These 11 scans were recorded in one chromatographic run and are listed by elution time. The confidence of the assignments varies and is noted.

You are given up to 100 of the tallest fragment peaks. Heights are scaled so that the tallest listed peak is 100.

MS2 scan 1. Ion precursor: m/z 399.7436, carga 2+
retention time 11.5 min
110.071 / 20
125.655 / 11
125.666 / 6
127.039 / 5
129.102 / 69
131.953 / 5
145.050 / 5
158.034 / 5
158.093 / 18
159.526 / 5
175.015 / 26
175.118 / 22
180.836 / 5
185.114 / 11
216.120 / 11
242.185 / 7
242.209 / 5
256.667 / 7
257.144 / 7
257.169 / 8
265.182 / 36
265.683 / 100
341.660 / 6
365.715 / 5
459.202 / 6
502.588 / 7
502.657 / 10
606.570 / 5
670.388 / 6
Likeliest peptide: KIPGLDR [55%]
Fragment annotation: y1 (175.118), y1-NH3 (158.093), b2 (242.185), y6 (670.388)

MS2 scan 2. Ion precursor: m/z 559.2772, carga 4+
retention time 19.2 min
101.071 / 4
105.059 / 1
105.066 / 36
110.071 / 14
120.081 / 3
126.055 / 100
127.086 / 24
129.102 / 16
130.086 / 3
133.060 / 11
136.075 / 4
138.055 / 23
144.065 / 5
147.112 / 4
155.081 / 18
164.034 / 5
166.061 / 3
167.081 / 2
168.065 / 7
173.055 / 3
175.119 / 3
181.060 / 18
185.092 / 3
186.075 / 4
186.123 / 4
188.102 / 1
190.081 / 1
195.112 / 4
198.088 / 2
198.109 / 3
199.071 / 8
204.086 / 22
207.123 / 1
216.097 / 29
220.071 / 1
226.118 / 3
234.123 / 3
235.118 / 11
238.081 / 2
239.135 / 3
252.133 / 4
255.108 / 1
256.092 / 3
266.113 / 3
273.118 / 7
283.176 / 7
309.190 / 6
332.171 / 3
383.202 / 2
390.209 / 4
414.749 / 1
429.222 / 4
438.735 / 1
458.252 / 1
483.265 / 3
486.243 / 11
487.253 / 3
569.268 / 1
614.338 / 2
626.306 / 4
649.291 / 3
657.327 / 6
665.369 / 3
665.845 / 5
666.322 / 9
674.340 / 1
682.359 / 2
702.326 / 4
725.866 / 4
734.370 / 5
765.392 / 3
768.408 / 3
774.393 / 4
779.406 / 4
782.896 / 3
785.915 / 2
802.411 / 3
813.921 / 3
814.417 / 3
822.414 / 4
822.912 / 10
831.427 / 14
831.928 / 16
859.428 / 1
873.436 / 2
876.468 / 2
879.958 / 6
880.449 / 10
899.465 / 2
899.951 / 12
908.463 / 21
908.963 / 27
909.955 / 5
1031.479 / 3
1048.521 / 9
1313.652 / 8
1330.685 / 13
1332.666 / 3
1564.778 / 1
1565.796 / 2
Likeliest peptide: no confident match

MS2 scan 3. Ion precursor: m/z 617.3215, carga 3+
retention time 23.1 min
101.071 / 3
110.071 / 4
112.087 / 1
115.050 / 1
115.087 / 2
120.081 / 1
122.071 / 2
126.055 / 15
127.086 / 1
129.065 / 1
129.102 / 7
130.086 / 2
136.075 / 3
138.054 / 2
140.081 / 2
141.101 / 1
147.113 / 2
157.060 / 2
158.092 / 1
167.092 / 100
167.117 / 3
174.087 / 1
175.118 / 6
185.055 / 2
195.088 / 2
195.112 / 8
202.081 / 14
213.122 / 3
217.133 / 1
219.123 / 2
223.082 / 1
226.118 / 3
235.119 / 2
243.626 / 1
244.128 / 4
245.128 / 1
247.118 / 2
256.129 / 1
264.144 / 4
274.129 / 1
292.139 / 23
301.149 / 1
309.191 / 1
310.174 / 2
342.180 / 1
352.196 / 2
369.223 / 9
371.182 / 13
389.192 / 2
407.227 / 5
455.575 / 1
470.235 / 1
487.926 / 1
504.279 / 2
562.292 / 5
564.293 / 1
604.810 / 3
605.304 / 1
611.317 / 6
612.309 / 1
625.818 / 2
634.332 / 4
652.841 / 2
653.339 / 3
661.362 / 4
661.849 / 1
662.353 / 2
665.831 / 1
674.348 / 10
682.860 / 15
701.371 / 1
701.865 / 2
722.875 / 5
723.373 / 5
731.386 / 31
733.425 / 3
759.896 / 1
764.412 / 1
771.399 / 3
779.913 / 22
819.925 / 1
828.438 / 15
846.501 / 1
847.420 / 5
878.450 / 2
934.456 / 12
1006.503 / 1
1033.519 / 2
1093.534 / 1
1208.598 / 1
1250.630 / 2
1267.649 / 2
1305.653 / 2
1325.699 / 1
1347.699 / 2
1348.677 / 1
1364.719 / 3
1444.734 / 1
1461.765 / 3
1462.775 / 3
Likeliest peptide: [Carbamidomethyl]-HPPPPPFQNQQRPPR [60%]; else H[Carbamidomethyl]PPPPPFQNQQRPPR [30%]
Localization is not certain.
Fragment annotation for the first candidate: a1 (167.092), y12++ (731.386), b2 (292.139), y13++ (779.913), y11++ (682.860), y14++ (828.438), b3-H2O (371.182), y11-NH3++ (674.348), y3 (369.223), int(PP) (195.112), p-H2O+++ (611.317), y1 (175.118), y12-NH3++ iso1 (723.373), y12-NH3++ (722.875), y10++ (634.332), a2 (264.144), imm(H) (110.071), int(PP-CO) (167.117), y13-NH3++ (771.399), y11 (1364.719), imm(Q) (101.071), y12 iso1 (1462.775), y12 (1461.765), b1 (195.088), y10-NH3 (1250.630), y11-NH3 (1347.699), y10-NH3++ (625.818), b3 (389.192), y3-NH3 (352.196), y7-NH3 (878.450), y10 (1267.649), y14-NH3++ (819.925), imm(R-NH3) (112.087), int(PF-CO) (217.133), imm(F) (120.081), y6-NH3 (764.412), y12+++ (487.926), b4++ (243.626), int(PF) (245.128), int(PPFQ) (470.235), int(PPF) (342.180), y1-NH3 (158.092), y12-NH3 (1444.734), b2-H2O (274.129)

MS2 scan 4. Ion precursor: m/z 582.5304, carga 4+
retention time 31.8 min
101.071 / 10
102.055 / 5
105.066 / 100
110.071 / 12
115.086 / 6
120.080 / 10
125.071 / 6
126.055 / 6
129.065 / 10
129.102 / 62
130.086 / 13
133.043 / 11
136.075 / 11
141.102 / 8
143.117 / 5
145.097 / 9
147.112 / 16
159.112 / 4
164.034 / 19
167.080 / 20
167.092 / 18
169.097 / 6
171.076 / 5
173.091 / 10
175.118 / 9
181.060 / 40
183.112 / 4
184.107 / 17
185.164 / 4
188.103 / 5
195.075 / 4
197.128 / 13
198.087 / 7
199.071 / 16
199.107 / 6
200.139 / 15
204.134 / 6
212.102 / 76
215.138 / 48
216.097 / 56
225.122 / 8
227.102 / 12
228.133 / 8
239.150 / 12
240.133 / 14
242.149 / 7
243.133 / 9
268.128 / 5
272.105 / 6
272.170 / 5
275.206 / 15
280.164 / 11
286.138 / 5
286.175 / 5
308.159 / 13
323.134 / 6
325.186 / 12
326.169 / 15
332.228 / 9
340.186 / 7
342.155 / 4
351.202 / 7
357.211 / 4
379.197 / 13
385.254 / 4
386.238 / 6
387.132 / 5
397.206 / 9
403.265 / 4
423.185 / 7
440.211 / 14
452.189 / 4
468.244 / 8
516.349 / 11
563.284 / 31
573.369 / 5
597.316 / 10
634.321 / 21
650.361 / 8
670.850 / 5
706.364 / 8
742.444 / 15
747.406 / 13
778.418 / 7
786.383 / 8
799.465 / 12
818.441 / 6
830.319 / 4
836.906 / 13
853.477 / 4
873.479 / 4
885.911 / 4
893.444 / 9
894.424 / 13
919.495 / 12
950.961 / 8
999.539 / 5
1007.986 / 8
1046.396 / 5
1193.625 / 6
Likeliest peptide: SQPNLDTC[Carbamidomethyl]AFH[Carbamidomethyl]EQPELQKK [85%]
Stretches of unproven order: S1-Q2, E12-Q13, P14-E15
Fragment annotation: y1-H2O (129.102), b2 (216.097), y1 (147.112), b2-NH3 (199.071), y2 (275.206), y6 (742.444), int(PNLD) (440.211), y13++ (836.906), y14++ (894.424), y1-NH3 (130.086), imm(H) (110.071), int(PNL) (325.186), y4 (516.349), imm(C(cam)) (133.043), imm(F) (120.080), imm(Q) (101.071), y9++ (597.316), y16++ (1007.986), int(QPEL) (468.244), y12++ (786.383), y15++ (950.961), y11++ (706.364), b2-H2O (198.087), int(PEL) (340.186), y9 (1193.625), y3-NH3 (386.238), y10++ (670.850), imm(E) (102.055), y8 (999.539), a2 (188.103), y3 (403.265), y7-NH3 (853.477), y14-NH3++ (885.911), y3-H2O (385.254), int(H[Carbamidomethyl]EQ) (452.189)

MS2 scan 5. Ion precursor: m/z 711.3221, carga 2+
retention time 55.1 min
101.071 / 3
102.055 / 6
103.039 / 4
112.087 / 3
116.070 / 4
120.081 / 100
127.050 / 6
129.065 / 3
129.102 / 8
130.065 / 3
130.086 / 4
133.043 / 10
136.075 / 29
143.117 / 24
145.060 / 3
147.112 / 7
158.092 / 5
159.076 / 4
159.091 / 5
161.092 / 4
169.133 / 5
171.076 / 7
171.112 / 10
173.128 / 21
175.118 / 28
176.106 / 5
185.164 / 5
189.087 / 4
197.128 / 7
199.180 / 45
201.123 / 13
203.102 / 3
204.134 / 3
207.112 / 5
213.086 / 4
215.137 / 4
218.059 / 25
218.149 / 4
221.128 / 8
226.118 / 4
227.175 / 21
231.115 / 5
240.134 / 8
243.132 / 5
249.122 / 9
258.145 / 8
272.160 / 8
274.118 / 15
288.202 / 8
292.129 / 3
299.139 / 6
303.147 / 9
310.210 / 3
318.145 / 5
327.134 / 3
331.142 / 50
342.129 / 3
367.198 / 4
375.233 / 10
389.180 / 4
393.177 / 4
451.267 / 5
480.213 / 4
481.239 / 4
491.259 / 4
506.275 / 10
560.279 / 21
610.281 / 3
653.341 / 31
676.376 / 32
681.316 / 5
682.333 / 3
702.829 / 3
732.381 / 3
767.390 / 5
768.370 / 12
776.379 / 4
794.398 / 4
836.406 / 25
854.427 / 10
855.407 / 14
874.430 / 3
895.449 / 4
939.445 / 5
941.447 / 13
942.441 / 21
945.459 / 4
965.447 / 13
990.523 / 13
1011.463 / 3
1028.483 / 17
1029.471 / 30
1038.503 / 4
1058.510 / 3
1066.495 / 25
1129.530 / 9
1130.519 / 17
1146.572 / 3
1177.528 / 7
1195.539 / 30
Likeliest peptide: GSFTSSSN[Deamidated]FMSIR [98%]
Stretches of unproven order: G1-S2
Fragment annotation: imm(F) (120.081), y5 (653.341), y9 (1029.471), y1 (175.118), y8 (942.441), y10 (1130.519), b3-H2O (274.118), y7 (855.407), y6 (768.370), y4 (506.275), y3 (375.233), y2 (288.202), b2-H2O (127.050), y1-NH3 (158.092), b5 (480.213), b4 (393.177), y9-H2O (1011.463), b2 (145.060), imm(R-NH3) (112.087), b3 (292.129)

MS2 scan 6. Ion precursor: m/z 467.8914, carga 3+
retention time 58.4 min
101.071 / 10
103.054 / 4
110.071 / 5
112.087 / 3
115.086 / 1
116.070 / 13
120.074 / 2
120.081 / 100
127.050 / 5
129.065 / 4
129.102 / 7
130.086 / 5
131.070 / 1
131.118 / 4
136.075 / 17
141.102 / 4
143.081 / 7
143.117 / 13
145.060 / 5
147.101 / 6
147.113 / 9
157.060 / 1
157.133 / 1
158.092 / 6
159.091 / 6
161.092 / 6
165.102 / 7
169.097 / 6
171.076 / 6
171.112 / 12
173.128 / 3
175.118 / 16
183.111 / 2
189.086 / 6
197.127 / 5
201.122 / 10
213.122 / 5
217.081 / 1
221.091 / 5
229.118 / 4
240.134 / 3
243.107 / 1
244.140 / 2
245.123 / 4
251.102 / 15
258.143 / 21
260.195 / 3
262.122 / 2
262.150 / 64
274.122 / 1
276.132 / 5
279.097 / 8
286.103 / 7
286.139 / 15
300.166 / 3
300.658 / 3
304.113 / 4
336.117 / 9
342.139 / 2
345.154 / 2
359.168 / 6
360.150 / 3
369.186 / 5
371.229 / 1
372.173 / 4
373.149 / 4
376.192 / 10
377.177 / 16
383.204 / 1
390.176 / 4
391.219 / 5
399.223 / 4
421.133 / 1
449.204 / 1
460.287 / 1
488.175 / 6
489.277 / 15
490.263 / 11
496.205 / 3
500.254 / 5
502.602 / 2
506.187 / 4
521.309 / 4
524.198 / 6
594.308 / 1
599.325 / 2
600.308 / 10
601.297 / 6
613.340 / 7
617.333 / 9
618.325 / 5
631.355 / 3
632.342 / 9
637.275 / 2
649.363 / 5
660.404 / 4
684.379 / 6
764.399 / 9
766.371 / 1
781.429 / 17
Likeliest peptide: STDYGIFQIN[Deamidated]SR [95%]
Stretches of unproven order: S1-T2, Y4-G5
Fragment annotation: imm(F) (120.081), y2 (262.150), imm(Y) (136.075), y3 (377.177), y1 (175.118), int(DY-CO) (251.102), int(GI-CO) (143.117), int(GI) (171.112), y4 (490.263), imm(Q) (101.071), y5-H2O (600.308), int(IN[Deamidated]-CO) (201.122), int(DYG) (336.117), int(DY) (279.097), b3-H2O (286.103), y1-NH3 (158.092), b5 (524.198), b2-H2O (171.076), y5-NH3 (601.297), y3-H2O (359.168), a2 (161.092), b2 (189.086), int(YG) (221.091), int(FQ) (276.132), y5 (618.325), y2-NH3 (245.123), b5-H2O (506.187), int(IN[Deamidated]) (229.118), b3 (304.113), y5-H2O++ (300.658), y3-NH3 (360.150), imm(R-NH3) (112.087), a5 (496.205), y2-H2O (244.140), b6 (637.275), int(TD) (217.081), int(DYGI) (449.204)

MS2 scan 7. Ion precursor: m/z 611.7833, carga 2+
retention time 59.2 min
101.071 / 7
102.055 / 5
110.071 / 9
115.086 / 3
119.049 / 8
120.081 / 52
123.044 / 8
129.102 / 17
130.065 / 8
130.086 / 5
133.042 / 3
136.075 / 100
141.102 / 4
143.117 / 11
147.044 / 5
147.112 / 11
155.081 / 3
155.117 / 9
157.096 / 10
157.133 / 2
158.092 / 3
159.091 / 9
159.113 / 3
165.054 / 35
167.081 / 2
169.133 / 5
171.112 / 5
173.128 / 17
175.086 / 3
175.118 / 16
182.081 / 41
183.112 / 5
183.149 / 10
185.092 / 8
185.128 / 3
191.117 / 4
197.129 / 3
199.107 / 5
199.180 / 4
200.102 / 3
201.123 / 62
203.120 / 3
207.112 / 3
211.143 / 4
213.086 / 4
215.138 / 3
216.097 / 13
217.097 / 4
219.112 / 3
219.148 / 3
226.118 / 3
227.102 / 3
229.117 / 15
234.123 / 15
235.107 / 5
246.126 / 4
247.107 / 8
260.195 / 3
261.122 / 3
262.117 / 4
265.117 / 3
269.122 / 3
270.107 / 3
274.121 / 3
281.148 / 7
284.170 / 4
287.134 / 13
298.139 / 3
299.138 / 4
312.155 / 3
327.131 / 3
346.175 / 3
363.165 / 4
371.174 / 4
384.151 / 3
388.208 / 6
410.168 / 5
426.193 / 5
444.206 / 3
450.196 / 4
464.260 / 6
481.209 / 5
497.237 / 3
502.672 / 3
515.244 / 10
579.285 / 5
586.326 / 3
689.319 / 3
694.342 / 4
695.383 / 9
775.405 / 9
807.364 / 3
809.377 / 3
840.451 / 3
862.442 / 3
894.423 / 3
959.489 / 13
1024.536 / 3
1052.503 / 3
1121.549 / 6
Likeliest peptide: DISQAYYTVY [75%]
Fragment annotation: imm(Y) (136.075), a2 (201.123), y1 (182.081), b2 (229.117), int(SQA) (287.134), b5 (515.244), imm(Q) (101.071), y2 (281.148), b4-H2O (426.193), int(SQAY) (450.196), int(QAY) (363.165), b3-H2O (298.139), b5-H2O (497.237), int(SQA-H2O) (269.122), b4 (444.206)

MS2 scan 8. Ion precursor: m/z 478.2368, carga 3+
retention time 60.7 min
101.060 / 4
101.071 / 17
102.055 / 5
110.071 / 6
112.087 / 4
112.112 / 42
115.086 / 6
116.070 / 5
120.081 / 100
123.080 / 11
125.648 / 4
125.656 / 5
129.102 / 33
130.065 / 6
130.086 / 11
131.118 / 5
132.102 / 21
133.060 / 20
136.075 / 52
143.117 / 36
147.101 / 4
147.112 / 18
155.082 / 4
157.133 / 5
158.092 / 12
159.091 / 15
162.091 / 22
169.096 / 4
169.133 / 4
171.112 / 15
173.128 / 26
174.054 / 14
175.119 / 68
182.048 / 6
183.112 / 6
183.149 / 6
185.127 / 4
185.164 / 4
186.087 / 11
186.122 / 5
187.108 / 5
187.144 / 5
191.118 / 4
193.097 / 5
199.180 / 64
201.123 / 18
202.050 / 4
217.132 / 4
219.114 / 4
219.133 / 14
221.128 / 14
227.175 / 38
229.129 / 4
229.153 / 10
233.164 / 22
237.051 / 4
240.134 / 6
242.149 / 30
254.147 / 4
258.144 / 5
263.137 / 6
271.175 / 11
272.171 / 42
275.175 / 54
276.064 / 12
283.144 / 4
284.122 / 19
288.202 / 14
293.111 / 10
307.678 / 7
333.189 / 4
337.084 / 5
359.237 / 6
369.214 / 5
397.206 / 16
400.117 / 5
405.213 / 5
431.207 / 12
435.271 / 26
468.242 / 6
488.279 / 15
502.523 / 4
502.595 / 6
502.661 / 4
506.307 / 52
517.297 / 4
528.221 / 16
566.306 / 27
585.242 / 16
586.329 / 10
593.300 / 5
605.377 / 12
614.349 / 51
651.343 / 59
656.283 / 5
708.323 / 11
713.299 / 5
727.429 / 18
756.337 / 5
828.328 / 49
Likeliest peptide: C[Pyro-carbamidomethyl]LRDGAGDVAFIR [70%]
Fragment annotation: imm(F) (120.081), y1 (175.119), y4 (506.307), b8 (828.328), y3 (435.271), b5-H2O++ (284.122), b4 (528.221), b5 (585.242), y2 (288.202), y1-NH3 (158.092), y5 (605.377), y2-NH3 (271.175), int(GAG) (186.087), b6 (656.283), b7 (713.299), imm(R-NH3) (112.087)

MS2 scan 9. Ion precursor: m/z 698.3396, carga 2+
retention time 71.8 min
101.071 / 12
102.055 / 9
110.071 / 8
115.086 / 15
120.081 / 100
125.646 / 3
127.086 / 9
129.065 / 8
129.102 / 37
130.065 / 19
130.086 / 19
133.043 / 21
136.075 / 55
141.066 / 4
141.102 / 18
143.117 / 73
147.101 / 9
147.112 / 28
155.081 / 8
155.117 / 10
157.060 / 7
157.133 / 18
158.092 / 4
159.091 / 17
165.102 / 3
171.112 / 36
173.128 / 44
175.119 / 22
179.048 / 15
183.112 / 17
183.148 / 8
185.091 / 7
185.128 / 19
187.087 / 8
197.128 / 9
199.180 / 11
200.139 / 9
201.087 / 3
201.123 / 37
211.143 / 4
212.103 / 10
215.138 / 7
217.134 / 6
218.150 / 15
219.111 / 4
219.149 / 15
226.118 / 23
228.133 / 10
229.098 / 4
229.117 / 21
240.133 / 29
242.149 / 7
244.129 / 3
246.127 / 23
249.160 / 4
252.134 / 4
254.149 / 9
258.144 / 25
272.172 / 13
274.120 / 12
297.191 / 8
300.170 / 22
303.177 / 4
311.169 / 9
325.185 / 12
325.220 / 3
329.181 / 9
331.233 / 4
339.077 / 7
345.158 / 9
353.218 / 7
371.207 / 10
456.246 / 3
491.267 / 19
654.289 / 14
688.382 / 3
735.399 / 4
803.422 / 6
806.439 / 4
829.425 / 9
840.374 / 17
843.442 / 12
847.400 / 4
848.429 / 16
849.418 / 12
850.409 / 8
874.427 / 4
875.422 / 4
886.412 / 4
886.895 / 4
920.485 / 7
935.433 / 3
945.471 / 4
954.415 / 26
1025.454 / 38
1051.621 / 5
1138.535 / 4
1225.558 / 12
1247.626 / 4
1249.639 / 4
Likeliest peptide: GISLANWM[Dioxidation]C[Carbamidomethyl]LAK [85%]; else GISLANW[Dioxidation]MC[Carbamidomethyl]LAK [5%]
Localization is not certain.
Stretches of unproven order: G1-I2
Fragment annotation for the first candidate: a2 (143.117), y8 (1025.454), y1-H2O (129.102), y2-NH3 (201.123), b2 (171.112), b3-H2O (240.133), y1 (147.112), y7 (954.415), b3 (258.144), imm(C(cam)) (133.043), y4 (491.267), y1-NH3 (130.086), imm(W) (159.091), y6 (840.374), y2 (218.150), y5 (654.289), y10 (1225.558), y2-H2O (200.139), int(C[Carbamidomethyl]LA) (345.158), b4-H2O (353.218), y9 (1138.535), y3 (331.233)

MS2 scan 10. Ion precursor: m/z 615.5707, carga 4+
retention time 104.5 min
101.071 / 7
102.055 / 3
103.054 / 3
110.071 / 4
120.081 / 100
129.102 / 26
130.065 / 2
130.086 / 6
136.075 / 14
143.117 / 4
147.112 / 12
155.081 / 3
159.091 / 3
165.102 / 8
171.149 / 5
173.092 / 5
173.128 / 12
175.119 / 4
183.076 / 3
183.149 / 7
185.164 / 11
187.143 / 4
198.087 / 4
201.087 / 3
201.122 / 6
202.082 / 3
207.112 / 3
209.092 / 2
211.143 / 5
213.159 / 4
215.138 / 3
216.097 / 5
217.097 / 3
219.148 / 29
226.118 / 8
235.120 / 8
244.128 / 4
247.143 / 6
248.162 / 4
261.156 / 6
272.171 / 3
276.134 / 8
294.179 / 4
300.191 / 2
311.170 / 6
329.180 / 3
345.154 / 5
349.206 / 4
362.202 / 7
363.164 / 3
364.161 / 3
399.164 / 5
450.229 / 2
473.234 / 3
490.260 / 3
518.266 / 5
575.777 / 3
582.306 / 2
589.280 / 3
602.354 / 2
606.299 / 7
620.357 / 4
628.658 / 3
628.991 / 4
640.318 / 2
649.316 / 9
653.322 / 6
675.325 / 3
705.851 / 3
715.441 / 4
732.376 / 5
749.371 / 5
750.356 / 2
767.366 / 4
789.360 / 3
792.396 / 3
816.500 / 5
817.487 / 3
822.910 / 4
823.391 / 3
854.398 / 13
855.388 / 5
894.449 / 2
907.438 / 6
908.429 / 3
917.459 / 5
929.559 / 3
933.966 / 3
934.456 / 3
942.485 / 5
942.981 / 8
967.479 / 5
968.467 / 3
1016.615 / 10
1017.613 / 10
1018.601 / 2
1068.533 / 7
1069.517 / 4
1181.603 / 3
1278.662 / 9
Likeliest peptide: VFQSLPHENKPLTLSNYQTNK at M+1 [75%]; else VFQSLPHEN[Deamidated]KPLTLSNYQTNK [15%]
A deamidated peptide is hard to tell from a heavier isotope of the unmodified one.
Fragment annotation for the first candidate: imm(F) (120.081), a2 (219.148), y1-H2O (129.102), imm(Y) (136.075), y7 (854.398), y1 (147.112), int(SL-CO) (173.128), y11 (1278.662), int(PH) (235.120), int(FQ) (276.134), y16++ iso1 (942.981), int(LP-CO) (183.149), y3 (362.202), imm(Q) (101.071), int(PHENK) (606.299), y9 (1068.533), int(SL) (201.122), y2 (261.156), y1-NH3 (130.086), y5 (653.322), b2 (247.143), int(QSL-H2O) (311.170), y8 (967.479), int(LP) (211.143), int(FQS-H2O) (345.154), int(QS) (216.097), y16++ (942.485), y3-NH3++ (173.092), int(QS-H2O) (198.087), y16+++ iso1 (628.991), y2-NH3 (244.128), int(LT-CO) (187.143), y6 (767.366), imm(H) (110.071), int(LT) (215.138), imm(E) (102.055), int(FQS) (363.164), y16-NH3++ (933.966), y4 (490.260), y10 (1181.603), int(PHE) (364.161), int(SN) (202.082), int(QSL) (329.180), b7-NH3 (792.396), y4-NH3 (473.234), y16+++ (628.658)

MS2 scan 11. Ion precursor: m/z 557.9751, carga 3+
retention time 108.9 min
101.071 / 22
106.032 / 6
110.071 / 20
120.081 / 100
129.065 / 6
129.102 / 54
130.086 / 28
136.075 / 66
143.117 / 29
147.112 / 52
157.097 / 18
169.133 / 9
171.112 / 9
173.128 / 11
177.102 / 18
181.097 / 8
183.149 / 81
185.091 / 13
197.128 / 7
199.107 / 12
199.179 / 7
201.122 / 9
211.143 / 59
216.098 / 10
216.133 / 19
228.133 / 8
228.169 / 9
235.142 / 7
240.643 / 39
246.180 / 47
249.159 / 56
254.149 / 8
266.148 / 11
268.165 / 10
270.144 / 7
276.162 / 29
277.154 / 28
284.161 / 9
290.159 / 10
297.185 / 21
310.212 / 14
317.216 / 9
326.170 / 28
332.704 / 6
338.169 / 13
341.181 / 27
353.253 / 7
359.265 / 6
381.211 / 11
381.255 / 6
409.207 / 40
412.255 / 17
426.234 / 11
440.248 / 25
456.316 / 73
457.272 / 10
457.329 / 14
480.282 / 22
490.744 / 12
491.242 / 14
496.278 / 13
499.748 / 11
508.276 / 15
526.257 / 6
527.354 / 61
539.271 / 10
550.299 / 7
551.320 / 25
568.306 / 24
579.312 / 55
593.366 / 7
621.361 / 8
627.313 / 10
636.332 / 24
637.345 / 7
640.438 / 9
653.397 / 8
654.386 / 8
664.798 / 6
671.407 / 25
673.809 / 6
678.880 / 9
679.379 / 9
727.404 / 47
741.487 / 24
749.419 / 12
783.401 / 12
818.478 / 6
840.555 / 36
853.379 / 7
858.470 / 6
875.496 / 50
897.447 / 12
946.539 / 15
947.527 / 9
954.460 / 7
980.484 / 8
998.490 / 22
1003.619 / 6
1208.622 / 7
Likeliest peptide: [Carbamidomethyl]-IPLDMVAGFNTPLVK [75%]; else IPLD[Carbamidomethyl]MVAGFNTPLVK [10%]
Localization is not certain.
Fragment annotation for the first candidate: imm(F) (120.081), y4 (456.316), y1-H2O (129.102), y1 (147.112), y8 (875.496), y2 (246.180), a1 (143.117), y1-NH3 (130.086), int(PLD) (326.170), y6 (671.407), y9 (946.539), int(PLV) (310.212), b4 (496.278), int(NTPL) (426.234), b2 (268.165), b5 (627.313), b1 (171.112), y2-H2O (228.169), int(VAG) (228.133), y6-NH3 (654.386), y6-H2O (653.397), a3 (353.253), y3 (359.265), y7 (818.478), y8-NH3 (858.470)

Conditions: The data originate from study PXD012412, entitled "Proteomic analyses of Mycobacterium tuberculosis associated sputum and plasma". The study covers Mycobacterium tuberculosis and Homo sapiens. Conditions of this sample: extract: FASP tryptic digest. Proteolysis was carried out with trypsin. The instrument in this experiment was Q Exactive; ions were fragmented by HCD.